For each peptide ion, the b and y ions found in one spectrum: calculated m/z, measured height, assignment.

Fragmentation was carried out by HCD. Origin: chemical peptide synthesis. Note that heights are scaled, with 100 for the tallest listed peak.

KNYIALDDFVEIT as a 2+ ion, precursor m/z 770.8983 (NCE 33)
120.066 Th, 51 <y1>; 233.150 Th, 100 <y2>
352.211 Th, 2 <b6^2+>; 362.192 Th, 9 <y3>
406.208 Th, 16 <b3>; 409.724 Th, 3 <b7^2+>
467.237 Th, 16 <b8^2+>; 519.293 Th, 42 <b4>
540.772 Th, 11 <b9^2+>; 590.330 Th, 41 <b5>
654.827 Th, 3 <b11^2+>; 703.414 Th, 40 <b6>
818.441 Th, 19 <b7>; 933.468 Th, 68 <b8>
1080.536 Th, 93 <b9>; 1179.604 Th, 37 <b10>
1308.647 Th, 55 <b11>

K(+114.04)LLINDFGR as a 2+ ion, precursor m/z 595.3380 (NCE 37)
175.119 Th, 22 <y1>; 356.229 Th, 10 <b2>
379.209 Th, 53 <y3>; 469.313 Th, 11 <b3>
494.236 Th, 10 <y4>; 608.279 Th, 31 <y5>
721.363 Th, 47 <y6>; 834.447 Th, 100 <y7>
947.531 Th, 36 <y8>

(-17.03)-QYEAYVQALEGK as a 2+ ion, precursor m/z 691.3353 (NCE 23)
147.113 Th, 4 <y1>; 204.134 Th, 24 <y2>
275.103 Th, 23 <b2>; 333.177 Th, 22 <y3>
404.145 Th, 65 <b3>; 446.261 Th, 17 <y4>
454.248 Th, 4 <y8^2+>; 475.182 Th, 100 <b4>
489.766 Th, 3 <y9^2+>; 517.298 Th, 27 <y5>
554.288 Th, 3 <y10^2+>; 638.246 Th, 51 <b5>
645.357 Th, 68 <y6>; 737.314 Th, 24 <b6>
744.425 Th, 97 <y7>; 865.373 Th, 4 <b7>
907.488 Th, 66 <y8>; 936.410 Th, 20 <b8>
978.525 Th, 27 <y9>; 1049.494 Th, 2 <b9>